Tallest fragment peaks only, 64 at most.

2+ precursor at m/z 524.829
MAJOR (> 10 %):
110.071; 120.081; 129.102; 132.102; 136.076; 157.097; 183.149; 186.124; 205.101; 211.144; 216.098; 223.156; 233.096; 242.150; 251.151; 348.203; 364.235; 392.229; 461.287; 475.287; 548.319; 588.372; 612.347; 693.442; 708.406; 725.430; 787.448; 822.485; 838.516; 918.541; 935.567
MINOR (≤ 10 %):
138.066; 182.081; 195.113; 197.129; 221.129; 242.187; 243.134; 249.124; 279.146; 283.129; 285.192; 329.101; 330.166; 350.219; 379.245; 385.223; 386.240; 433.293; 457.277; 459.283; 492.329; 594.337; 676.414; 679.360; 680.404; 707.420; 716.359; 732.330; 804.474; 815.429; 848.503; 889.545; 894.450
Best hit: IPLHLKSQL
Estimated probability: 99%
Chemical formula: C49H85N13O12
Monoisotopic mass: 1047.6441 Da
Share of listed intensity explained: 57%
Source protein: Regulator of nonsense transcripts 2 (UPF2, Q9HAU5)
Protein positions: 1142-1150
Organism: Homo sapiens
Order taken from the database: K6-Q8
Fragment matches:
  132.102 y1
  475.287 y4
  588.372 y5
  725.430 y6
  838.516 y7
  935.567 y8
  211.144 b2
  461.287 b4
  459.283 b8^2
  242.150 y2-H2O
  243.134 y2-NH3
  330.166 y3-NH3
  457.277 y4-H2O
  707.420 y6-H2O
  708.406 y6-NH3
  918.541 y8-NH3
  183.149 a2
  433.293 a4
  216.098 internal SQ
  223.156 internal LH-CO
  242.187 internal LK
  251.151 internal LH
  348.203 internal PLH
  364.235 internal LHL
  379.245 internal HLK
  492.329 internal LHLK
  676.414 internal PLHLKS
  110.071 imm H

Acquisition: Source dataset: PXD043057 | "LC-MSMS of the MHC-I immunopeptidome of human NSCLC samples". The sample was prepared from Homo sapiens. Sample conditions: material: lung tumor tissue; clinical group: non-small cell lung carcinoma; extract: MHC class I immunoprecipitation (W6/32), eluted peptides. Enzyme field: none; sample not digested. Instrument | orbitrap.